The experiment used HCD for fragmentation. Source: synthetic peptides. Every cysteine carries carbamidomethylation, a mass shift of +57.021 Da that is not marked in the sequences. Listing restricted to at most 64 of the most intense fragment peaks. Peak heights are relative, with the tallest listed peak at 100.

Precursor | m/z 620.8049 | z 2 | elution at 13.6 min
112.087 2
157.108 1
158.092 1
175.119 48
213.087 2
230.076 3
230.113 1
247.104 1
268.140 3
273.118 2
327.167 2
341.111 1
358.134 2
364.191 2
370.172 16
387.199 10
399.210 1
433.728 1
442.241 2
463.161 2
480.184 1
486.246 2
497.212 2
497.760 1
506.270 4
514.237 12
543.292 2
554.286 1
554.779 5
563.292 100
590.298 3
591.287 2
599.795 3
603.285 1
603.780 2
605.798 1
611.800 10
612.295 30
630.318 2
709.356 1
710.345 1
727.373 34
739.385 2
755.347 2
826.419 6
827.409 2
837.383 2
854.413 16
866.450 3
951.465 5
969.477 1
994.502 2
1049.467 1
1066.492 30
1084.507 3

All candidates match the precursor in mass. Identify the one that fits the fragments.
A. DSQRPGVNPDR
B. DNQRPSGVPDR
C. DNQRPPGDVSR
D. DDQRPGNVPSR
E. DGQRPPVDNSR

Candidate B. The number of matched b and y ions is 6 for A, 16 for B, 11 for C, 3 for D and 4 for E.

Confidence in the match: firm
What each peak is: 563.292 (y10^2+), 175.119 (y1), 727.373 (y7), 1066.492 (b10), 612.295 (precursor-NH3^2+), 854.413 (b8), 370.172 (y3-NH3), 514.237 (b4), 611.800 (precursor-H2O^2+), 387.199 (y3), 826.419 (a8), 554.779 (y10-NH3^2+), 951.465 (b9), 506.270 (y9^2+), 866.450 (y8-NH3), 230.076 (b2), 543.292 (y5), 994.502 (y9-NH3), 497.212 (b4-NH3), 755.347 (b7), 112.087 (Imm-R-NH3), 213.087 (int(PD)), 442.241 (y8^2+), 837.383 (b8-NH3), 273.118 (y2-NH3), 364.191 (y7^2+), 358.134 (b3), 486.246 (a4), 630.318 (y6), 158.092 (y1-NH3), 497.760 (y9-NH3^2+), 341.111 (b3-NH3), 554.286 (y10-H2O^2+), 1049.467 (b10-NH3), 709.356 (y7-H2O), 433.728 (y8-NH3^2+), 157.108 (y1-H2O), 399.210 (int(NQR)), 710.345 (y7-NH3)